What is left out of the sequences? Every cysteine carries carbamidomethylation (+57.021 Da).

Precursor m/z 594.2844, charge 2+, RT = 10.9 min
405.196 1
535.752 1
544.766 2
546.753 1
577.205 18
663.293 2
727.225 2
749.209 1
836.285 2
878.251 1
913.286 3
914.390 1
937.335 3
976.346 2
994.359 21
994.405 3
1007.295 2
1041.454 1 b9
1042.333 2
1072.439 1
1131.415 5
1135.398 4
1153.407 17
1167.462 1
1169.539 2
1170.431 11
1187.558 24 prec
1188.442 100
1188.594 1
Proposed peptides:
- YRAQGIS[Phospho]ANK	low, 45%
- Y[Phospho]RAQGISANK	very low, 15%
The fragments leave the site open.
Observed mass: 1186.554 Da

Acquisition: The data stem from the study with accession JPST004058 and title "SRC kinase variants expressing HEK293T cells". Species: Homo sapiens. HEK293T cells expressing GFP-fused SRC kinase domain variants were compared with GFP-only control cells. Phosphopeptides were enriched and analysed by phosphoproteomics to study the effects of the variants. Conditions of this sample: strain: HEK293T; material: cell lysate; extract: TiO2 phosphopeptide enrichment. The proteins were cleaved with trypsin.